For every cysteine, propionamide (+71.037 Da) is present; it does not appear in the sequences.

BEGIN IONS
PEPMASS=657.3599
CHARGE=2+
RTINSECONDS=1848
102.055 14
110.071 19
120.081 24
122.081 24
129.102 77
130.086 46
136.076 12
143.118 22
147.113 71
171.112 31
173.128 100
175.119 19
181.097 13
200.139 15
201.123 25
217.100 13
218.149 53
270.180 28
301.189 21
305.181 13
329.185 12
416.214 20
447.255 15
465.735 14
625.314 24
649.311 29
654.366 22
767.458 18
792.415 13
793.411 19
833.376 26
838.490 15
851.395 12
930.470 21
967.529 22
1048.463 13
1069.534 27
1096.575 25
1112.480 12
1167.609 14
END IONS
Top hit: RQAANIIAEEAK - confident
PTMs: none
Molecular formula: C55H96N18O19
Calculated mass: 1312.7099 Da
Intensity explained: 41%
Bonds covered: 5 of 11
Stretches of unproven order: R1-I6, I7-A8
Identified fragments: E immonium at 102.06, y1-H2O at 129.10, y1-NH3 at 130.09, y1 at 147.11, y2-H2O at 200.14, y2-NH3 at 201.12, y2 at 218.15, y3-H2O at 329.19, b6 at 654.37, b8 at 838.49, b9 at 967.53, b10 at 1096.58, b11 at 1167.61

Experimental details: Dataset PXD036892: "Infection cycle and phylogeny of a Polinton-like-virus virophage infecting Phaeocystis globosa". Conditions of this sample: method: Q Exactive HF. enzyme=trypsin. The peptide ions were fragmented by HCD.